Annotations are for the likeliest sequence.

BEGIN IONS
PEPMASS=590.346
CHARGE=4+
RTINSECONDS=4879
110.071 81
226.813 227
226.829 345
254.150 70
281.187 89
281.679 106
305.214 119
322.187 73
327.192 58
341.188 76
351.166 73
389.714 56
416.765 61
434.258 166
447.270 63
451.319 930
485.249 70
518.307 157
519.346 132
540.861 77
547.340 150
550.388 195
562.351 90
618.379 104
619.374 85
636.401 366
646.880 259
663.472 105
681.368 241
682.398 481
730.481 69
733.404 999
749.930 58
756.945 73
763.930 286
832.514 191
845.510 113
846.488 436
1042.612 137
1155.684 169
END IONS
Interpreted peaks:
451.319,y1+ +K(+304.21)
636.401,y3+ +GQ
832.514,y5+ +PV
416.765,y5++
756.945,y11++
434.258,b1+ +(+304.21)-E
547.340,b2+ +L
618.379,b3+ +A
733.404,b4+ +D
846.488,b5+ +I
1042.612,b7+ +PV
1155.684,b8+ +L
646.880,b9++ +H
682.398,b10++ +A
763.930,b11++ +Y
562.351,y2-NH3+
281.679,y2-NH3++
619.374,y3-NH3+
519.346,a2+
254.150,internal PVG
322.187,internal LHA
447.270,internal PVLH
485.249,internal LHAY
518.307,internal PVLHA
681.368,internal PVLHAY
110.071,imm(H)
305.214,cleaved tag
Putative peptide: (+304.21)-ELADIPVLHAYPVGQK(+304.21)
ID confidence: 99%
Other contenders: n/a
Mods: a TMTpro tag on the N-terminus and a TMTpro tag on K16
Elemental formula: C97[13C]14H178N22[15N]4O29
Explained intensity: 80%
Bonds covered: 12 of 15
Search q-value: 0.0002
Neutral mass: 2357.355 Da
Order taken from the database: P6-V7, P12-V13, G14-Q15

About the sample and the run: Digestion: trypsin. Data acquired on Orbitrap Fusion Lumos.